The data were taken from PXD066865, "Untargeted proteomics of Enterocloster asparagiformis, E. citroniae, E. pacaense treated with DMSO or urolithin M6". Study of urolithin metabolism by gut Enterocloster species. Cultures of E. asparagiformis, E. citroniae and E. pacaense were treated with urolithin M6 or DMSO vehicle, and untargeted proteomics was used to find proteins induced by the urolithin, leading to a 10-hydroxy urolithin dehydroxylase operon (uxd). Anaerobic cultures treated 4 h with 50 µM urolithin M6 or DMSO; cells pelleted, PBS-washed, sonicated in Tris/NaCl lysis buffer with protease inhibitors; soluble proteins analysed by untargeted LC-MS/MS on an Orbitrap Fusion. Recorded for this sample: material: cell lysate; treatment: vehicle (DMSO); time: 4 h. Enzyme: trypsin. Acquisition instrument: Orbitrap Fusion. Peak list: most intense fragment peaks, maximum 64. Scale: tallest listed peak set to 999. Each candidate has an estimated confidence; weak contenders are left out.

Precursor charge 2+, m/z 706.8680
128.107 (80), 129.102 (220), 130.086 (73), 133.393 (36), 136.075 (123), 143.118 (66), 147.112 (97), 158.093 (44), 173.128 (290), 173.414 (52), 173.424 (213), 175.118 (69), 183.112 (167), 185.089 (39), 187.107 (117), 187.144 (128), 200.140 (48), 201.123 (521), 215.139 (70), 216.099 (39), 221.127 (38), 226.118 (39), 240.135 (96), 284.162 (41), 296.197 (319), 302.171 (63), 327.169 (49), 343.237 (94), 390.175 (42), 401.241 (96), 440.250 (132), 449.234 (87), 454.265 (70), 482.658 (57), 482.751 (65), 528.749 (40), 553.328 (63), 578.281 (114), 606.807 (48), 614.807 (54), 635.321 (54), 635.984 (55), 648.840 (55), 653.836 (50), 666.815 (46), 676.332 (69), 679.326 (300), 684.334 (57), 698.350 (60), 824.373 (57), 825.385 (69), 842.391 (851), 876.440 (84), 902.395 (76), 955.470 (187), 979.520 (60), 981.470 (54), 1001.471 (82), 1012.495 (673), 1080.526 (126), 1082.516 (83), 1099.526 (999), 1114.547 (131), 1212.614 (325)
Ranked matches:
1) VTISGIYTENSTK, 0.99
Chemical formula: C61H101N15O23
Calculated mass: 1411.7195 Da
Share of listed intensity explained: 71%
Observed mass: 1411.721 Da
Order not fixed by the main ion series: V1-T2, N10-T12
Explained peaks:
128.107 80 n/a
129.102 220 y1-H2O
130.086 73 y1-NH3
133.393 36 n/a
136.075 123 imm(Y)
143.118 66 n/a
147.112 97 y1
158.093 44 n/a
173.128 290 a2
173.414 52 n/a
173.424 213 n/a
175.118 69 n/a
183.112 167 b2-H2O
185.089 39 n/a
187.107 117 n/a
187.144 128 internal-TI-CO
200.140 48 n/a
201.123 521 b2
215.139 70 internal-TI
216.099 39 n/a
221.127 38 n/a
226.118 39 n/a
240.135 96 n/a
284.162 41 internal-TIS-H2O
296.197 319 b3-H2O
302.171 63 internal-TIS
327.169 49 n/a
343.237 94 n/a
390.175 42 n/a
401.241 96 b4
440.250 132 b5-H2O
449.234 87 y4
454.265 70 n/a
482.658 57 n/a
482.751 65 n/a
528.749 40 n/a
553.328 63 b6-H2O
578.281 114 y5
606.807 48 y11++
614.807 54 n/a
635.321 54 n/a
635.984 55 n/a
648.840 55 n/a
653.836 50 n/a
666.815 46 n/a
676.332 69 n/a
679.326 300 y6
684.334 57 n/a
698.350 60 parent-NH3++
824.373 57 y7-H2O
825.385 69 n/a
842.391 851 y7
876.440 84 n/a
902.395 76 n/a
955.470 187 y8
979.520 60 n/a
981.470 54 n/a
1001.471 82 n/a
1012.495 673 y9
1080.526 126 n/a
1082.516 83 y10-NH3
1099.526 999 y10
1114.547 131 n/a
1212.614 325 y11